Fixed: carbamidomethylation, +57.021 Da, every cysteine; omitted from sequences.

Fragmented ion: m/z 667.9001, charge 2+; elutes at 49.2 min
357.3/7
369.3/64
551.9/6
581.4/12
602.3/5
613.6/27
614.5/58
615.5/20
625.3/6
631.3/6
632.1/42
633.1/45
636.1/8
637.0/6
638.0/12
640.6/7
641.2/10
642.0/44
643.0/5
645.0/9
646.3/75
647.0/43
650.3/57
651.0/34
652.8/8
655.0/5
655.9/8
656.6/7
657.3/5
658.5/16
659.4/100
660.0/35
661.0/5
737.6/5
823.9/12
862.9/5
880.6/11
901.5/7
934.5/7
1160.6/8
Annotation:
581.4	y5
1160.6	b11
659.4	precursor-H2O^2
Proposed peptide: GDVPTKRPPVLR 15%; else [+43.0058]-LQVVDRPLPVR 10%
Neutral mass: 1333.786 Da

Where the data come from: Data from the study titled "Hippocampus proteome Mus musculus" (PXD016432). Sampled organism(s): Mus musculus. For digestion, trypsin was used. Acquisition details: instrument Orbitrap Fusion ETD, fragmentation CID. Fragment masses are of low resolution, good to about 0.5 m/z.